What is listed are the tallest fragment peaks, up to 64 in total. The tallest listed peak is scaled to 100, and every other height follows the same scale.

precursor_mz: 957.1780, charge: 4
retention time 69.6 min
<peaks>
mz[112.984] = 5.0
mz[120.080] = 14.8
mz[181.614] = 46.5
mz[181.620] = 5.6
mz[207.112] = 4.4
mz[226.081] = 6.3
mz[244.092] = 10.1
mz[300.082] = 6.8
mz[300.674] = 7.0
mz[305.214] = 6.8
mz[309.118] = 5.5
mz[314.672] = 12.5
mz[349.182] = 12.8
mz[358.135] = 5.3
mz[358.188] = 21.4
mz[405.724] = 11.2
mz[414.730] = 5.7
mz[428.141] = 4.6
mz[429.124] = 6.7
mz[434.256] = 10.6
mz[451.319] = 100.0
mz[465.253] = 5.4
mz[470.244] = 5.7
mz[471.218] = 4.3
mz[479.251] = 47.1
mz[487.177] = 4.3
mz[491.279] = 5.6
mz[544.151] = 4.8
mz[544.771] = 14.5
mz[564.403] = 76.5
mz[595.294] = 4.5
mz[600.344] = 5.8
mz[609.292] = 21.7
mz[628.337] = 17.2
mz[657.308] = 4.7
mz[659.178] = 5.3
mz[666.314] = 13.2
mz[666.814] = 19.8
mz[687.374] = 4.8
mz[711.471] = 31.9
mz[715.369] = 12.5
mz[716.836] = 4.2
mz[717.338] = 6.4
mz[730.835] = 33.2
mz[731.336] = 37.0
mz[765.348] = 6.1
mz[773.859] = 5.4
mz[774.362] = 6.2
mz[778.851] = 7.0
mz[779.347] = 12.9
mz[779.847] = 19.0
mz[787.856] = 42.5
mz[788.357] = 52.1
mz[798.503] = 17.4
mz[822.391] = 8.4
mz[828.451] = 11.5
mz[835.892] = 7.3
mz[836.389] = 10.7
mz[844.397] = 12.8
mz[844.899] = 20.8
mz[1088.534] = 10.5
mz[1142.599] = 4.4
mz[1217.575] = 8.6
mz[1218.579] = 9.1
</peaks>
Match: [+304.2071]-EGHSLEMENENLVENGADS[+79.9663]DEDDNSFLK[+304.2071]
How sure: 99%
Other possibilities: none close
Modifications: a TMTpro tag on the N-terminus, phosphorylation on S19 and a TMTpro tag on K28
Molecular formula: C143[13C]14H244N37[15N]4O65PS
Monoisotopic mass: 3824.6857 Da
Precursor mass error: -0.7 ppm
Explained intensity: 85%
Bonds covered: 17 of 27
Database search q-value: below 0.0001
Protein: LIM domain and actin-binding protein 1 (LIMA1, Q9UHB6)
Location: 668-695
Taxon: Homo sapiens
Observed mass: 3824.683 Da
Identified fragments: [(120.08, "imm(F)"), (226.08, "int(EN-H2O)"), (244.09, "int(EN)"), (305.21, "whole tag"), (314.67, "b3++"), (349.18, "b4-H2O++"), (358.14, "int(NEN)"), (358.19, "b4++"), (405.72, "b5-H2O++"), (414.73, "b5++"), (434.26, "b1+"), (451.32, "y1+"), (470.24, "b6-H2O++"), (471.22, "int(NENL)"), (479.25, "b6++"), (487.18, "int(ENEN)"), (491.28, "b2+"), (544.77, "b7++"), (564.40, "y2+"), (600.34, "a3+"), (609.29, "b8++"), (628.34, "b3+"), (657.31, "b9-H2O++"), (666.31, "b9++"), (666.81, "b9++ M+1"), (687.37, "a4+"), (711.47, "y3+"), (715.37, "b4+"), (730.84, "b10++"), (731.34, "b10++ M+1"), (778.85, "b11-H2O++"), (779.35, "b11-NH3++"), (779.85, "b11-NH3++ M+1"), (787.86, "b11++"), (788.36, "b11++ M+1"), (798.50, "y4+"), (828.45, "b5+"), (835.89, "b12-NH3++"), (836.39, "b12-NH3++ M+1"), (844.40, "b12++"), (844.90, "b12++ M+1"), (1088.53, "b7+"), (1142.60, "y7+"), (1217.58, "b8+"), (1218.58, "b8+ M+1")]

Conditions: The biological source of the sample is Homo sapiens. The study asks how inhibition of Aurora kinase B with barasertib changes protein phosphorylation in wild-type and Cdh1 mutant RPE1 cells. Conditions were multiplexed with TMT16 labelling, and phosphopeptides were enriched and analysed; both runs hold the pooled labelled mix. Sample conditions: strain: RPE1; material: cells; tmt mix: wild type and Cdh1 mutant, barasertib and untreated. For digestion, trypsin was used. The spectra come from Orbitrap Eclipse, and fragmentation was by HCD.